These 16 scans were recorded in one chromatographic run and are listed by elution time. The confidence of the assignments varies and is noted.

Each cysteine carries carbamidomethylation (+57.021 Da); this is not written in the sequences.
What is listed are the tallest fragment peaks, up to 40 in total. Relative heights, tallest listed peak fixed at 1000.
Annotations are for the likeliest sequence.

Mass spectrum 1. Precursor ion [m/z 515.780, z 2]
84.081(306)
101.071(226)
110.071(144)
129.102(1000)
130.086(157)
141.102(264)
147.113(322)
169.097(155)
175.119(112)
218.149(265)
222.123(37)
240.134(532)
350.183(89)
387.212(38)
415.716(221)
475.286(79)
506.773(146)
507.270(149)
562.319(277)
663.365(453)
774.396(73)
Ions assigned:
y1 +K 147.11
y2 +A 218.15
y5 +ASV 475.29
y6 +S 562.32
y7 +T 663.37
b2 +[Gln->pyro-Glu]-QK 240.13
y1-H2O 129.10
y1-NH3 130.09
y8-NH3 774.40
y8-H2O++ 387.21
b2-H2O 222.12
b3-H2O 350.18
precursor-H2O++ 506.77
precursor-NH3++ 507.27
K-NH3 immonium 84.08
Q immonium 101.07
Leading candidate: [Gln->pyro-Glu]-QKQTSASVAK
Match confidence: 99%
PTMs: cyclisation to pyroglutamate on the N-terminus
Molecular formula: C43H75N13O16
Monoisotopic mass: 1029.5455 Da
Organism: Pseudomonas putida
Precursor neutral mass: 1029.545 Da

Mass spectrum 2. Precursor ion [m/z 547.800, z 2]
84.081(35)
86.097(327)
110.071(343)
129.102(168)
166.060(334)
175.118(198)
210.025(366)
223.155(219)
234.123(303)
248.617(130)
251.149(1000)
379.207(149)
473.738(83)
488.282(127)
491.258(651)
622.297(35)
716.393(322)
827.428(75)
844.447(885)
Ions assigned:
y1 +R 175.12
y4 +EAI 488.28
y6 +LD 716.39
y7 +Q 844.45
y8++ +H 491.26
b2 +LH 251.15
b3 +Q 379.21
y7-NH3 827.43
a2 223.16
L/I immonium 86.10
H immonium 110.07
Leading candidate: LHQLDEAIR
Match confidence: 99%
PTMs: none
Molecular formula: C47H79N15O15
Monoisotopic mass: 1093.5880 Da
Organism: Pseudomonas putida
Precursor neutral mass: 1093.585 Da

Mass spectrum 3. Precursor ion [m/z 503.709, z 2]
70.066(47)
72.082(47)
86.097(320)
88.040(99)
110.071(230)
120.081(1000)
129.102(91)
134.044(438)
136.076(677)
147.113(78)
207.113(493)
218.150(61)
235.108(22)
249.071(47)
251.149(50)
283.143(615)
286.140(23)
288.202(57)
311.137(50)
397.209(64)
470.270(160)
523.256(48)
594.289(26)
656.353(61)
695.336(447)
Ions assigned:
y1 +D 134.04
y2 +D 249.07
b2 +SF 235.11
a2 207.11
internal LH 251.15
L/I immonium 86.10
D immonium 88.04
H immonium 110.07
F immonium 120.08
Leading candidate: SFLHESGDD
Match confidence: 90%
PTMs: none
Molecular formula: C42H59N11O18
Monoisotopic mass: 1005.4040 Da
Organism: Pseudomonas putida
Precursor neutral mass: 1005.403 Da

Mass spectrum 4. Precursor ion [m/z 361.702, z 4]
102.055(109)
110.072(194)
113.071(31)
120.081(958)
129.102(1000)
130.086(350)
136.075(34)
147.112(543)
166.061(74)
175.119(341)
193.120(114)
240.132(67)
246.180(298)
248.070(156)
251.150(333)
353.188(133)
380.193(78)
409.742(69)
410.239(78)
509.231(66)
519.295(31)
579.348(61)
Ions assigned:
y1 +K 147.11
y2 +V 246.18
y5 +FSV 579.35
b2 +IH 251.15
b3 +E 380.19
b4 +E 509.23
y1-H2O 129.10
y1-NH3 130.09
y7-H2O++ 409.74
E immonium 102.06
H immonium 110.07
F immonium 120.08
Leading candidate: IHEEVEKFSVVK
Match confidence: 99%
PTMs: none
Molecular formula: C66H106N16O20
Monoisotopic mass: 1442.7769 Da
Organism: Pseudomonas putida
Precursor neutral mass: 1442.779 Da

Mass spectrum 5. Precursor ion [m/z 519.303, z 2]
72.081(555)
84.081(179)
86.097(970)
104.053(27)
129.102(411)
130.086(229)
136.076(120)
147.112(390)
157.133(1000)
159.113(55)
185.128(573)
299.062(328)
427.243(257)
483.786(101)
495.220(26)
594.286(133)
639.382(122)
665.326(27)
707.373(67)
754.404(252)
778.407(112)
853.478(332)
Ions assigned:
y1 +K 147.11
y5 639.38
y6 +D 754.40
y7 +V 853.48
y7++ 427.24
y8++ +L 483.79
b2 +AL 185.13
b6 665.33
b7 +L 778.41
y1-H2O 129.10
y1-NH3 130.09
a2 157.13
internal DHEL 495.22
V immonium 72.08
K-NH3 immonium 84.08
L/I immonium 86.10
Leading candidate: ALVDHELIK
Match confidence: 99%
PTMs: none
Molecular formula: C47H80N12O14
Monoisotopic mass: 1036.5917 Da
Organism: Pseudomonas putida
Precursor neutral mass: 1036.591 Da

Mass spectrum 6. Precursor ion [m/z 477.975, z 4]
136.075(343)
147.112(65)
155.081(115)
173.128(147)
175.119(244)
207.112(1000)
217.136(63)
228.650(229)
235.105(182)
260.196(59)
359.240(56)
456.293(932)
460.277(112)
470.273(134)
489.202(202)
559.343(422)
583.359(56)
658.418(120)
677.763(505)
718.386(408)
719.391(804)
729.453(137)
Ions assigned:
y1 +R 175.12
y3 +AL 359.24
y4 +P 456.29
y4++ 228.65
b8++ 489.20
b11++ +FDD 677.76
Leading candidate: MRNHAHDDFDDVPALR
Match confidence: 90%
PTMs: none
Molecular formula: C80H121N27O26S
Monoisotopic mass: 1907.8697 Da
Organism: Pseudomonas putida
Precursor neutral mass: 1907.871 Da

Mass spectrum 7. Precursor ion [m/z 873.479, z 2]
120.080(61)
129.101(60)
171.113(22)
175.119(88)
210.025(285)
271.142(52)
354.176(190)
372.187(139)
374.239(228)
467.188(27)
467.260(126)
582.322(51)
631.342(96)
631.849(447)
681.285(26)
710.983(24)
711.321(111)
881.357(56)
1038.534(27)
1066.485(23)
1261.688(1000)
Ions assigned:
y1 +R 175.12
y11 1261.69
y11++ 631.34
b3 +AAQ 271.14
b4 +T 372.19
b6 +LP 582.32
b4-H2O 354.18
b5-H2O 467.26
internal VA 171.11
F immonium 120.08
Leading candidate: AAQTLPNKTFIVATDR
Match confidence: 90%
PTMs: none
Molecular formula: C77H128N22O24
Monoisotopic mass: 1744.9472 Da
Organism: Pseudomonas putida
Precursor neutral mass: 1744.943 Da

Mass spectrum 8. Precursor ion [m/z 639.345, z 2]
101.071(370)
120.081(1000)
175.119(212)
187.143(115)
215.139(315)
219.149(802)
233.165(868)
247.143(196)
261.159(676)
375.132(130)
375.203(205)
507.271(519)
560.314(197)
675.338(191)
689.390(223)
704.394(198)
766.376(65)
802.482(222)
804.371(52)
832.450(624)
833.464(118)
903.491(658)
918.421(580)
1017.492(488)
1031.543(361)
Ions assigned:
y1 +R 175.12
y6 704.39
y8 +GA 832.45
y9 +A 903.49
y10 +Q 1031.54
b2 +FV 247.14
b3 +Q 375.20
y10-H2O++ 507.27
a2 219.15
Q immonium 101.07
F immonium 120.08
Leading candidate: FVQAGASSLLER
Match confidence: 90%
PTMs: none
Molecular formula: C56H92N16O18
Monoisotopic mass: 1276.6776 Da
Organism: Pseudomonas putida
Precursor neutral mass: 1276.675 Da

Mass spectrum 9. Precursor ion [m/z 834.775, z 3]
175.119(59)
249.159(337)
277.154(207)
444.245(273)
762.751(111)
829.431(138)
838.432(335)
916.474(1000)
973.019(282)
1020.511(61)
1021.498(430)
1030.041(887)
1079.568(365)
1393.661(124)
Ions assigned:
y1 +R 175.12
y14++ 838.43
y16++ +GV 916.47
y17++ +L 973.02
y18++ +N 1030.04
y19++ +V 1079.57
y20+++ +K 762.75
b4 444.25
y14-H2O++ 829.43
Leading candidate: TDKVNLGVGVYCNEEGRIPLLR
Match confidence: 90%
PTMs: only the fixed ones
Molecular formula: C108H180N32O34S
Monoisotopic mass: 2501.3060 Da
Organism: Pseudomonas putida
Precursor neutral mass: 2501.303 Da

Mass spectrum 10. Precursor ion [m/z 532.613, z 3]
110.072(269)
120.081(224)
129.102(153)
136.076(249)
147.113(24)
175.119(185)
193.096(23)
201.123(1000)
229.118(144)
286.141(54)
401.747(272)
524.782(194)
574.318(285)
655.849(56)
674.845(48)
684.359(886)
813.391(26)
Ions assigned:
y1 +R 175.12
y7++ 401.75
y9++ +MD 524.78
y10++ +V 574.32
y11++ +Y 655.85
y12++ +G 684.36
b2 +DL 229.12
b3 +G 286.14
a2 201.12
Y immonium 136.08
Leading candidate: DLGYVMDAVSTIRR
Match confidence: 90%
PTMs: none
Molecular formula: C68H114N20O22S
Monoisotopic mass: 1594.8137 Da
Organism: Pseudomonas putida
Precursor neutral mass: 1594.817 Da

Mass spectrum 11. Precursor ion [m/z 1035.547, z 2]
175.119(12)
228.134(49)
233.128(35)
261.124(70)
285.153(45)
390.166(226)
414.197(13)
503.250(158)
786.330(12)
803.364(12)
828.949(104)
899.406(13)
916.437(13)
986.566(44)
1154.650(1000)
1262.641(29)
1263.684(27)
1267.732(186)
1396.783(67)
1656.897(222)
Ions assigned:
y1 +R 175.12
y10 986.57
y12 +PA 1154.65
y13 +L 1267.73
y14 +E 1396.78
y16 +PY 1656.90
y16++ 828.95
b2 +LN 228.13
b3 +G 285.15
b4 +E 414.20
b7 +PYE 803.36
b8 +L 916.44
b7-NH3 786.33
b8-NH3 899.41
internal PY-CO 233.13
internal PY 261.12
internal EPY 390.17
internal PYEL 503.25
Leading candidate: LNGEPYELPAGESVAALLAR
Match confidence: 90%
PTMs: none
Molecular formula: C92H148N24O30
Monoisotopic mass: 2069.0793 Da
Organism: Pseudomonas putida
Precursor neutral mass: 2069.079 Da

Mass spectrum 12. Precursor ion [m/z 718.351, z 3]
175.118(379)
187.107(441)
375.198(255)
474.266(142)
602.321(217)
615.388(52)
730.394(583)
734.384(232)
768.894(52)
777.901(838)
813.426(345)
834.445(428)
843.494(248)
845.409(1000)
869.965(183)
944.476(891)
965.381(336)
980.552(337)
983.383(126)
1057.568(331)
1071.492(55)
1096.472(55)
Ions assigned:
y1 +R 175.12
y3 +AE 375.20
y4 +V 474.27
y5 +Q 602.32
y6 +Q 730.39
y7 +D 845.41
y8 +V 944.48
y9 +L 1057.57
b9 983.38
b10 +L 1096.47
b9-H2O 965.38
Leading candidate: YGICGAMETLLVDQQVAER
Match confidence: 99%
PTMs: only the fixed ones
Molecular formula: C91H149N25O31S2
Monoisotopic mass: 2152.0293 Da
Organism: Pseudomonas putida
Precursor neutral mass: 2152.031 Da

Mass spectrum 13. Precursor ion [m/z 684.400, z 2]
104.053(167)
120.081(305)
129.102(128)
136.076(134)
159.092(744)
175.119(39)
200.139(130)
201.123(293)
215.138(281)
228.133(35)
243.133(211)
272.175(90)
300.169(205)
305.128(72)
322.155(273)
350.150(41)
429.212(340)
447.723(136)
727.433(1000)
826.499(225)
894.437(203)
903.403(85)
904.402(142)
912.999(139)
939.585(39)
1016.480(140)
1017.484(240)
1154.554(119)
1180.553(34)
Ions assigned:
y7 727.43
y8 +V 826.50
y9 +L 939.59
b2 +LE 243.13
b3 +W 429.21
y1-H2O 129.10
y2-H2O 200.14
y2-NH3 201.12
a2 215.14
internal WL-CO 272.18
internal WL 300.17
W immonium 159.09
Leading candidate: LEWLVPGLLEAK
Match confidence: 45%
Next best: LEWLVPGLIEAK (45%)
Mass alone cannot separate the I and L versions.
Precursor neutral mass: 1366.785 Da

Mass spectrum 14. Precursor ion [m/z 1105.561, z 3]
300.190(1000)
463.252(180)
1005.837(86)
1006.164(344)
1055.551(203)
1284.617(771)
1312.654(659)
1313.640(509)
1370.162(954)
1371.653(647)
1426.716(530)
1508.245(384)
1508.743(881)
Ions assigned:
y23++ 1312.65
y24++ +D 1370.16
y25++ +L 1426.72
y26++ +Y 1508.25
b3 +SLV 300.19
b4 +Y 463.25
y26++ 13C 1508.74
Leading candidate: SLVYLDGTELDFVKEGLNEGFKFNNPNVR
Match confidence: 60%
Next best: another sequence or form (40%)
Precursor neutral mass: 3313.661 Da

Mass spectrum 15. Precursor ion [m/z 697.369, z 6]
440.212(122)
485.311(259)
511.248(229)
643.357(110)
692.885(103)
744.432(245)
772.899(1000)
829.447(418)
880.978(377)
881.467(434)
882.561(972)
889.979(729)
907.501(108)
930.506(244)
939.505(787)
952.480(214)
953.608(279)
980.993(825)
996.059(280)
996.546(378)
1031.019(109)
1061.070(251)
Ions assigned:
y5 485.31
y12++ 643.36
y13++ +V 692.89
y14++ +C 772.90
y15++ +L 829.45
y17++ +DM 952.48
y18++ +G 980.99
b17++ 889.98
b18++ +V 939.51
b19++ +L 996.06
b17-H2O++ 880.98
b17-NH3++ 881.47
b18-H2O++ 930.51
Leading candidate: IAALFRGEQLLHPSGSTVLEVGDMLCVIGHEHNLPALGK
Match confidence: 90%
PTMs: only the fixed ones
Molecular formula: C185H300N52O54S2
Monoisotopic mass: 4178.1769 Da
Organism: Pseudomonas putida
Precursor neutral mass: 4178.170 Da

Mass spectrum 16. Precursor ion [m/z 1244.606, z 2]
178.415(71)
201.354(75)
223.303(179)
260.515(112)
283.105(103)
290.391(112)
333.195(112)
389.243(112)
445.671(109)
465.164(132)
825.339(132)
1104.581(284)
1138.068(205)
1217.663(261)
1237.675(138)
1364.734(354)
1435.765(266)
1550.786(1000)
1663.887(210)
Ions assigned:
y3 +EIK 389.24
y9 1104.58
y10 +I 1217.66
y11 +F 1364.73
y12 +A 1435.77
y13 +D 1550.79
y14 +I 1663.89
y19++ 1138.07
b8 825.34
internal FSDD 465.16
Leading candidate: GGVFSDDFIDAFIELKSEEEIK
Match confidence: 90%
PTMs: none
Molecular formula: C113H170N24O39
Monoisotopic mass: 2487.2057 Da
Organism: Pseudomonas putida
Precursor neutral mass: 2487.197 Da

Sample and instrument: The sample was prepared from Pseudomonas putida KT2440. enzyme=trypsin. Instrument used: LTQ Orbitrap XL.